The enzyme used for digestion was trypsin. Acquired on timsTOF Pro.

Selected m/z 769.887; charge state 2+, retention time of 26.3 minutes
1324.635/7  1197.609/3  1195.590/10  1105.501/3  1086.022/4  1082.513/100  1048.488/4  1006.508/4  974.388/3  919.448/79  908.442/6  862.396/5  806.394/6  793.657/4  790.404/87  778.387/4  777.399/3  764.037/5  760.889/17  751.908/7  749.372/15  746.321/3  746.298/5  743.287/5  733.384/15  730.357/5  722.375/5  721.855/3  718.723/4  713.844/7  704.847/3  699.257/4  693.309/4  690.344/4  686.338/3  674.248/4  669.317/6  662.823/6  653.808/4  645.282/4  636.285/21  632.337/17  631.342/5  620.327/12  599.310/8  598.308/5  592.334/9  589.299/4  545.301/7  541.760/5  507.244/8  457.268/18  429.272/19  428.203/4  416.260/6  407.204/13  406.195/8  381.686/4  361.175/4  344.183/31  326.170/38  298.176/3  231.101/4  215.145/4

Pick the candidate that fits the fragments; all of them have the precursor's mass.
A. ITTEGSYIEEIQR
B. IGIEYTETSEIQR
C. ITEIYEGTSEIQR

Candidate C, ITEIYEGTSEIQR. b and y ions matched to peaks: 4 for A, 5 for B and 17 for C.

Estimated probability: 99%
Explained peaks:
ion	m/z
y3	416.260
y4	545.301
y5	632.337
y6	733.384
y7	790.404
y8	919.448
y9	1082.513
y9^2	541.760
y10	1195.590
y10^2	598.308
y11	1324.635
y11^2	662.823
b3	344.183
b4	457.268
b5	620.327
b6	749.372
b7	806.394
y10-H2O^2	589.299
b3-H2O	326.170
b10-H2O	1105.501
a4	429.272
a5	592.334
precursor-H2O^2	760.889
internal EIY	406.195
internal TEIY	507.244